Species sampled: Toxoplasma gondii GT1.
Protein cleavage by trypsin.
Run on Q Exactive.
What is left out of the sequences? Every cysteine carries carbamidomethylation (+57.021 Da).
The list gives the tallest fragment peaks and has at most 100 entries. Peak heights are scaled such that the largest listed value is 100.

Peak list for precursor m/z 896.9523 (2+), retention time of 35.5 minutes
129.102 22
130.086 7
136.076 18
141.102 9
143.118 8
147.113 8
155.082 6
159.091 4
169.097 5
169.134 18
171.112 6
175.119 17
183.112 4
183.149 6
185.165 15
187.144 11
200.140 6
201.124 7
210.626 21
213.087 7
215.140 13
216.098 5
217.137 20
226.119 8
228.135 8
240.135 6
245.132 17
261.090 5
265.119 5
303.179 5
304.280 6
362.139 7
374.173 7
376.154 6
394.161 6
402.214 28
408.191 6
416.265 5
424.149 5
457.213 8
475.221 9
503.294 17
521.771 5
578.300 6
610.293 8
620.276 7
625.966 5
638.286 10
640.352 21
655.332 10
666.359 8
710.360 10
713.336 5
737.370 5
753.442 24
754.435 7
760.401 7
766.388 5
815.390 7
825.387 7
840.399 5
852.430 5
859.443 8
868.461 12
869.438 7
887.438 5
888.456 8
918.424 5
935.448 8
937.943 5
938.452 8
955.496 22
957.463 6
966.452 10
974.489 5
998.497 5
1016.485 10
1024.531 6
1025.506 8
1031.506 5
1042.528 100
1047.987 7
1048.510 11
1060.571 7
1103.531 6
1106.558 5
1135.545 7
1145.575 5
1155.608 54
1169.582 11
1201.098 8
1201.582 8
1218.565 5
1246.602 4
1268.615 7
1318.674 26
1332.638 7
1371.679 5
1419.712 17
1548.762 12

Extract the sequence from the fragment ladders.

The precursor at m/z 896.9523 with charge 2+ has a neutral mass of 1791.890 Da.

y series, C-terminal end first, starting from the mass of water plus a proton (19.018):
y1 175.119: +156.101 = R
y2 303.179: +128.060 = Q
y3 416.265: +113.086 = L/I
y4 503.294: +87.029 = S
y5 640.352: +137.058 = H
y6 753.442: +113.090 = L/I
y7 868.461: +115.019 = D
y8 955.496: +87.035 = S
y9 1042.528: +87.032 = S
y10 1155.608: +113.080 = L/I
y11 1318.674: +163.066 = Y
y12 1419.712: +101.038 = T
y13 1548.762: +129.050 = E
MH+ minus the last y ion: 244.14 = maybe F + P, or L/I + M; order not shown

b ladder (N-terminus first), start = proton (1.007):
b2 245.132: +244.125 = maybe F + P, or L/I + M; order not shown
b3 374.173: +129.041 = E
b4 475.221: +101.048 = T
b5 638.286: +163.065 = Y

Sequence with mass gaps: [244.125 Da]ETYLSSDLHSLQR. Any L could be I.

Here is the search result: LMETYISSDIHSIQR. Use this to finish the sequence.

244.125 Da is LM, whose residues add up to 244.125.
The peptide's calculated mass is 1791.883 Da.

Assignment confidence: 99%
Fragment assignments: 1042.53 = y9, 1155.61 = y10, 1318.67 = y11, 753.44 = y6, 955.50 = y8, 640.35 = y5, 217.14 = a2, 136.08 = imm(Y), 175.12 = y1, 245.13 = b2, 1419.71 = y12, 503.29 = y4, 868.46 = y7, 1548.76 = y13, 638.29 = b5, 710.36 = y12++, 475.22 = b4, 610.29 = a5, 1025.51 = y9-NH3, 457.21 = b4-H2O, 362.14 = int. MET, 374.17 = b3, 620.28 = b5-H2O, 1135.55 = b10-H2O, 201.12 = int. IS, 394.16 = int. ETY, 578.30 = y10++, 1024.53 = y9-H2O, 303.18 = y2, 261.09 = int. ME, 840.40 = y14++, 265.12 = int. TY, 416.27 = y3, 521.77 = y9++, 183.11 = int. IS-H2O